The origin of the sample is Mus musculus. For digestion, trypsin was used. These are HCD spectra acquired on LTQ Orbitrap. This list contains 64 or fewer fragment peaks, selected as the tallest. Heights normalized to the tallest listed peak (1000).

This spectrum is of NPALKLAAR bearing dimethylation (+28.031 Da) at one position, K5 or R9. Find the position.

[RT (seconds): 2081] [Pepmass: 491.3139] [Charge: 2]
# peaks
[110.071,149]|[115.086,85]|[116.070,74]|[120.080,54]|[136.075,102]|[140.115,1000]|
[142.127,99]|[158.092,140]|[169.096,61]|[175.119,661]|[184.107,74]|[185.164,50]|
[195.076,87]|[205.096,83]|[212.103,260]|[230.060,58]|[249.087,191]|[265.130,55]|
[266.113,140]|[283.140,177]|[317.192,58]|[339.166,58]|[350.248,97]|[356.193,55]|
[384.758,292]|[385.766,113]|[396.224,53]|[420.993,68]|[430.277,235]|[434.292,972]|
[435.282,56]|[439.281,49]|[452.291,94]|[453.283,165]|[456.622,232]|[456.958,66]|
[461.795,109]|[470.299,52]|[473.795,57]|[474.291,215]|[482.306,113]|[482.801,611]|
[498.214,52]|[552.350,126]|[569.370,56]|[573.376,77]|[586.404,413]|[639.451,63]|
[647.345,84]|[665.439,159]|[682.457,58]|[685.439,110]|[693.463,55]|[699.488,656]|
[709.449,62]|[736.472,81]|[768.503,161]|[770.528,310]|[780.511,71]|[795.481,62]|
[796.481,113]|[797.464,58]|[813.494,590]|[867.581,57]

It sits on K5: NPALK[Dimethyl]LAAR. ion(s): y1 at 175.119, y4 at 430.277 and b6 at 665.439 | fits: K5 | does not fit: R9.

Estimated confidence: 90%
Labelled peaks: 158.09 y1-17, 169.10 PA internal, 175.12 y1, 184.11 a2, 195.08 b2-17, 212.10 b2, 265.13 b3-18, 266.11 b3-17, 283.14 b3, 317.19 y3, 350.25 y6^2, 385.77 y7^2, 396.22 b4, 430.28 y4, 434.29 y8^2, 482.31 prec-18^2, 482.80 prec-17^2, 552.35 b5, 586.40 y5, 665.44 b6, 682.46 y6-17, 699.49 y6, 736.47 b7, 770.53 y7, 867.58 y8